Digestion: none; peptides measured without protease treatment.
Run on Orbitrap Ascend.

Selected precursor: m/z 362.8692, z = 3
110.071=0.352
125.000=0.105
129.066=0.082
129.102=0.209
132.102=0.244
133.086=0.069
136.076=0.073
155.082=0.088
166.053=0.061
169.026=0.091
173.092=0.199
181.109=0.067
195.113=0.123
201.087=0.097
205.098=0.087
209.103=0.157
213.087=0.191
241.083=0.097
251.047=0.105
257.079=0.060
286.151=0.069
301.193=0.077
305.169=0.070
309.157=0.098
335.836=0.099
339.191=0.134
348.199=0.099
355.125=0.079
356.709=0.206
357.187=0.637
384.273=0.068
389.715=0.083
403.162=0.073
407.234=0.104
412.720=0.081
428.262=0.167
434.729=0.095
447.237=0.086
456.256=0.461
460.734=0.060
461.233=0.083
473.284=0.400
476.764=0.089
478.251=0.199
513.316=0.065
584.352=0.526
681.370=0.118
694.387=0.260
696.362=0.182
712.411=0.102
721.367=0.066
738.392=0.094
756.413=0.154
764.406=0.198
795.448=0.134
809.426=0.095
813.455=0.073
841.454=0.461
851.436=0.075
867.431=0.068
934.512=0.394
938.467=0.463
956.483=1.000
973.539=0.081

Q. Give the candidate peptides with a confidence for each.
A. AERVKQENL
Est. probability: 99%

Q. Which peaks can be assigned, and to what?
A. b3 at 357.19; b5 at 584.35; b8-NH3 at 938.47; b4 at 456.26; b7 at 841.45; y1 at 132.10; b6²⁺ at 356.71; a2 at 173.09; b8²⁺ at 478.25; a4 at 428.26; y8³⁺ at 339.19; b6 at 712.41; b6-NH3²⁺ at 348.20; b2 at 201.09; b7-NH3²⁺ at 412.72; a7 at 813.46; internal RVK at 384.27; internal ERVK at 513.32